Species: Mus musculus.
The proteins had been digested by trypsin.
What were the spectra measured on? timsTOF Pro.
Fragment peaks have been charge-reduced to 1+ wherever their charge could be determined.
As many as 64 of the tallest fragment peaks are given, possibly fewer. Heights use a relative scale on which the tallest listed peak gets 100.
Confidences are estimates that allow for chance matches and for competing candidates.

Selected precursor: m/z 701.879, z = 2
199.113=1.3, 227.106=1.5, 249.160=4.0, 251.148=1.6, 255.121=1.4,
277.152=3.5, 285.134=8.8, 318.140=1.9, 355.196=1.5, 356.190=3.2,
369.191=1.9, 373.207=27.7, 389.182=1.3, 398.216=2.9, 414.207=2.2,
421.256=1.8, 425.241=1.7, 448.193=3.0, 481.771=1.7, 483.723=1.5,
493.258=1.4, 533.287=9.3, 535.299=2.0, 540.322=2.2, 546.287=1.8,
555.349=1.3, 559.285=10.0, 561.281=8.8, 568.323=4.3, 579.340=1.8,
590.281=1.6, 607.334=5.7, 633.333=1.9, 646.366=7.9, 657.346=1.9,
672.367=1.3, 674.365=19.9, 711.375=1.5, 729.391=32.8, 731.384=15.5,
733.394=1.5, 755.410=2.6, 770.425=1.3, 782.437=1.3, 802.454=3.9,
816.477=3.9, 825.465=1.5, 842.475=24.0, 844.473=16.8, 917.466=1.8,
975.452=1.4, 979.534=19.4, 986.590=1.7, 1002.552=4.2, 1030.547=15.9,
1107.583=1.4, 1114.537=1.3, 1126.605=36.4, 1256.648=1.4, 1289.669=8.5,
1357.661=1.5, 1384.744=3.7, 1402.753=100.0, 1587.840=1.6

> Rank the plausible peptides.
1. LYFHLGIWPEK | 99%

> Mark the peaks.
y3 (373.207) | y4 (559.285) | y5 (672.367) | y6 (729.391) | y7 (842.475) | y8 (979.534) | y9 (1126.605) | y10 (1289.669) | b2 (277.152) | b4 (561.281) | b5 (674.365) | b6 (731.384) | b7 (844.473) | b8 (1030.547) | b10 (1256.648) | y3-H2O (355.196) | y6-H2O (711.375) | y6-H2O^2+ (356.190) | a2 (249.160) | a4 (533.287) | a5 (646.366) | a7 (816.477) | a8 (1002.552) | p (1402.753) | int HL (251.148) | int FH (285.134) | int FHL (398.216) | int HLGI (421.256)

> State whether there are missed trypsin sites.
No.

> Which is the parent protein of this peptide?
F-box only protein 21 (Fbxo21, Q8VDH1), residues 432 to 442.

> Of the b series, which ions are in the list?
b2, b4, b5, b6, b7, b8 and b10.